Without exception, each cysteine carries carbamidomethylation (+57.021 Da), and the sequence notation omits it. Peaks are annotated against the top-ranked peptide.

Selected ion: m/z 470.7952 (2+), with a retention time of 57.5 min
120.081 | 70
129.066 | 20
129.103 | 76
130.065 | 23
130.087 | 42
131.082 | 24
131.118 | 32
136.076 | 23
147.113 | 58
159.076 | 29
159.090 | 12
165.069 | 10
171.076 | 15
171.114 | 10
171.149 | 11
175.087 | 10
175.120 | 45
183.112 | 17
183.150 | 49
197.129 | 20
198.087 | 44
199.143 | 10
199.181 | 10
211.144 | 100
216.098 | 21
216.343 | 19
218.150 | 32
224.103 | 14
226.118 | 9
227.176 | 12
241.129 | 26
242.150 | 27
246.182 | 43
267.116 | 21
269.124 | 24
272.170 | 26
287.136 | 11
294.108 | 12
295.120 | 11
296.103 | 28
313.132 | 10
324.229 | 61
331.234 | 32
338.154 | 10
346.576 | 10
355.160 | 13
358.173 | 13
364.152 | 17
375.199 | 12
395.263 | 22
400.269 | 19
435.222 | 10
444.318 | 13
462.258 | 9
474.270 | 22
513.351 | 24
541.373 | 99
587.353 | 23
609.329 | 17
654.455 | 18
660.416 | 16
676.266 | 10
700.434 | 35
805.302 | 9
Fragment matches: b2 at 129.066, y1-H2O at 129.103, y1-NH3 at 130.087, y1 at 147.113, b3-H2O at 198.087, b3 at 216.098, y2 at 218.150, b4-H2O at 269.124, b4 at 287.136, int(IPL) at 324.229, y3 at 331.234, int(AIPL) at 395.263, y4 at 444.318, y5 at 541.373, y6 at 654.455
Peptide call: GASAIPLIAK [99%]
Theoretical neutral mass: 939.5753 Da; Bonds covered: 8 of 9; Precursor neutral mass: 939.576 Da
Likely interfering peptide: LQIIVAER [z=2] - y1 at 175.120, b2 at 242.150, y3 at 375.199, y4 at 474.270, y5 at 587.353, y6 at 700.434

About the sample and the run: Species listed for the study: Candida albicans and Proteus mirabilis HI4320. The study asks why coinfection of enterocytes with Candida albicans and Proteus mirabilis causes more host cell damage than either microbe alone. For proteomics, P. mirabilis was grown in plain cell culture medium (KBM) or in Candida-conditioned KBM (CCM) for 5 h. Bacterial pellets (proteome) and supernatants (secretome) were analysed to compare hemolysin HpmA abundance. Pellets were bead-beaten in SDS lysis buffer; supernatants were concentrated on C4 SPE. Proteins were reduced, alkylated, acetone-precipitated and digested with trypsin/LysC. Nano-LC on a 50 cm C18 column, positive ESI, Q Exactive HF data-dependent Top15 HCD, label-free. Experimental condition: strain: HI4320; medium: KBM cell culture medium; treatment: none (unconditioned medium); time: 5 h. The protein sample was treated with trypsin for digestion. Which instrument? Q Exactive HF.